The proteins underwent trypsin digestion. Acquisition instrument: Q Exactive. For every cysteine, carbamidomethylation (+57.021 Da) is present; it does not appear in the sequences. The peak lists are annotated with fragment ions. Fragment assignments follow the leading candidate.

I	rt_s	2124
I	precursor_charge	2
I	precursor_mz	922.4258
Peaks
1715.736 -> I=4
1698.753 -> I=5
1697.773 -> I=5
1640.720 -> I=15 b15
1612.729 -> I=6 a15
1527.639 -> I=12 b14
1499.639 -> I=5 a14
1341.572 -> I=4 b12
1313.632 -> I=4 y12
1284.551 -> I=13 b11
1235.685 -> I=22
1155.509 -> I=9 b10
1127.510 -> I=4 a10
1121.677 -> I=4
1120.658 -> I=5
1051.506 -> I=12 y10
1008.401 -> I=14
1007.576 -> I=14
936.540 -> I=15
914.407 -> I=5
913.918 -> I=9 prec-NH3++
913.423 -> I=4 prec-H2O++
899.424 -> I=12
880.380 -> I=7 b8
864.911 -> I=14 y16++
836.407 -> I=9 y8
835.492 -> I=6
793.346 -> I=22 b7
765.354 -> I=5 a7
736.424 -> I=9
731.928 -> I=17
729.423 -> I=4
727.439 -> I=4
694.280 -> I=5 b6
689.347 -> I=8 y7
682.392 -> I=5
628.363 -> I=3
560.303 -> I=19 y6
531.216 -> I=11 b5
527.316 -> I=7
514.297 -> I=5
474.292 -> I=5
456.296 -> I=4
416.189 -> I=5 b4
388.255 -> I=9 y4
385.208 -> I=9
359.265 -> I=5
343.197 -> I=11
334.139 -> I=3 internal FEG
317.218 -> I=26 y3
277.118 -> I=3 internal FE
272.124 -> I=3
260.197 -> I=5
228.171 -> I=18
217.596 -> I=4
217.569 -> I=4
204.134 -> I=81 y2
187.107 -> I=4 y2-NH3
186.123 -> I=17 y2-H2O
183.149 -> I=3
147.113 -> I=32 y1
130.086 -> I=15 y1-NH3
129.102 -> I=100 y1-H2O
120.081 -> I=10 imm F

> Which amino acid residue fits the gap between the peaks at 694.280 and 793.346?
Observed difference: 99.066. Matching residue: valine (V). Residue mass: 99.068.

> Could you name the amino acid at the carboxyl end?
The residue is lysine (K).

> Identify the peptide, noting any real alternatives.
DSGRDYVSQFEGS(fo)ALGK
Confidence: 90%

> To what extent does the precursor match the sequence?
-0.7 ppm, based on a calculated m/z of 922.4265.